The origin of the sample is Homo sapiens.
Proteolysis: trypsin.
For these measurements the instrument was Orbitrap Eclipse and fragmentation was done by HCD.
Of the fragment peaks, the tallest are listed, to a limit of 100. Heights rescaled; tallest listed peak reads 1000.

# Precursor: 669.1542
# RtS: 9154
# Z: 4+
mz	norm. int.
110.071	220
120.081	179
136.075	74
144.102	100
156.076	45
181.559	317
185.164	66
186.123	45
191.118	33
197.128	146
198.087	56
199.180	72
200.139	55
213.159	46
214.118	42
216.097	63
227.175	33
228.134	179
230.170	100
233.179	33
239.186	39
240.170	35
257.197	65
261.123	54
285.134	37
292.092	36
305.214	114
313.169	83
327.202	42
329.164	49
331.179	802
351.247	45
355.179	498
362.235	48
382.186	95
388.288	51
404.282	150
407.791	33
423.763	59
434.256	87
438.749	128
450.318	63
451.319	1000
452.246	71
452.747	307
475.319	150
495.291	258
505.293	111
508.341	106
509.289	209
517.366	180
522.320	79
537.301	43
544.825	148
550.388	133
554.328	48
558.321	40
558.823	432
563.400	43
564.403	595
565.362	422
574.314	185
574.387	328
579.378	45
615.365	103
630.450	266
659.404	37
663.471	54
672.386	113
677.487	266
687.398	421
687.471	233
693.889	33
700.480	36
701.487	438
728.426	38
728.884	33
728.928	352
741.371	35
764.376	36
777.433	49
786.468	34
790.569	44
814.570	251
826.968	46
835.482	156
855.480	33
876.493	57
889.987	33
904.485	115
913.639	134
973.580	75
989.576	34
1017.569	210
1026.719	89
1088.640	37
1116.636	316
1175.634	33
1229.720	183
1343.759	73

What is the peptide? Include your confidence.
(tmtpro)-VILALVLPFHPYVENVGGK(tmtpro) (prob. 99%)

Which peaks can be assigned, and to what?
m/z 451.32: y1
m/z 508.34: y2
m/z 565.36: y3
m/z 404.28: b1
m/z 517.37: b2
m/z 630.45: b3
m/z 701.49: b4
m/z 814.57: b5
m/z 913.64: b6
m/z 1026.72: b7
m/z 214.12: internal VGG
m/z 382.19: internal PFH
m/z 741.37: internal PFHPYV
m/z 110.07: Imm-H
m/z 120.08: Imm-F
m/z 136.08: Imm-Y
m/z 305.21: intact tag

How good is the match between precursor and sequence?
Since the calculated m/z is 669.1551, the error works out to -1.4 ppm.